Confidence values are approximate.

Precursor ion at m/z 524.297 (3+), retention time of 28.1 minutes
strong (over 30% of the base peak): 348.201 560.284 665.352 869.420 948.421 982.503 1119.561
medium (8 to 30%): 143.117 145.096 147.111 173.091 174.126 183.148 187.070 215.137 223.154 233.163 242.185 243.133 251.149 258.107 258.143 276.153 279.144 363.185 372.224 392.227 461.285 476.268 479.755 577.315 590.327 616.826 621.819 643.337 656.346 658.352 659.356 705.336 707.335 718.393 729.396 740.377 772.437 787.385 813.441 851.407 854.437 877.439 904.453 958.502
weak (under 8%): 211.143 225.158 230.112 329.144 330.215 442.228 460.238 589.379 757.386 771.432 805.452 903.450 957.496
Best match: LKPLHIEYTLSEK - very strong
Modifications: none; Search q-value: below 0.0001; From protein: Transcriptional regulator, HxlR family (Fjoh_4158, A5FCB0); Position in protein: 76-88; Organism: Flavobacterium johnsoniae; Neutral mass: 1569.869 Da
Matched peaks:
147.11	y1
173.09	y3-H2O^2
183.15	internal PL-CO
211.14	internal PL
215.14	internal TL
223.15	internal LH-CO
225.16	b2-NH3
242.19	b2
243.13	internal IE
251.15	internal LH
258.14	y2-H2O
276.15	y2
348.20	internal PLH
363.19	y3
461.29	internal PLHI
476.27	y4
560.28	y9^2
577.32	y5
589.38	b5
590.33	internal PLHIE
616.83	y10^2
656.35	y11-H2O^2
665.35	y11^2
729.40	y12^2
740.38	y6
851.41	y7-H2O
869.42	y7
982.50	y8
1119.56	y9

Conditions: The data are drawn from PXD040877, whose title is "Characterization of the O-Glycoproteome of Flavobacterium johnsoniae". The sample was taken from Flavobacterium johnsoniae UW101. Enzyme: trypsin. Instrument: Orbitrap Fusion Lumos.